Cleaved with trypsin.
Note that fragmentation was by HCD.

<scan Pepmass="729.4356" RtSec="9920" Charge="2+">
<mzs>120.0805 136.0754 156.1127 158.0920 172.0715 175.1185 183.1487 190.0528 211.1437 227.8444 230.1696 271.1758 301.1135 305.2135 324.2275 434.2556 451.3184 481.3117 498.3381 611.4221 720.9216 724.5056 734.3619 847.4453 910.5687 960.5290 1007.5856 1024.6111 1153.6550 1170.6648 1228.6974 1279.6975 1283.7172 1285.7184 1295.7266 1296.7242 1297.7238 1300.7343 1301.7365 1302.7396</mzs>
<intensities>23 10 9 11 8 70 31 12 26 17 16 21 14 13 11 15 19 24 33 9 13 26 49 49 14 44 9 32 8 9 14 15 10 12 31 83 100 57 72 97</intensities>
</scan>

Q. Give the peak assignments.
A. [(175.12, "y_1 +R"), (498.34, "y_4 +PIL"), (611.42, "y_5 +L"), (724.51, "y_6 +L"), (910.57, "y_8 +GE"), (1024.61, "y_9 +N"), (434.26, "b_1 +[TMTpro]-E"), (734.36, "b_4 +NGE"), (847.45, "b_5 +L"), (960.53, "b_6 +L"), (1170.66, "b_8 +PI"), (158.09, "y_1-NH3"), (271.18, "y_2-NH3"), (481.31, "y_4-NH3"), (1007.59, "y_9-NH3"), (720.92, "p-NH3^2"), (301.11, "internal NGE"), (324.23, "internal LLP"), (305.21, "whole tag")]

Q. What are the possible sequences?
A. [TMTpro]-ENGELLPILR - 0.99

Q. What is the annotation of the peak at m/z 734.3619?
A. The ion at m/z 734.3619 is b_4, corresponding to the first 4 residues (ENGE), charge 1+.

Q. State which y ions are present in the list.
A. y1, y4, y5, y6, y8 and y9.

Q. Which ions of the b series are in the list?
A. b1, b4, b5, b6 and b8.

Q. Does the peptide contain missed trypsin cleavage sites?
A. No.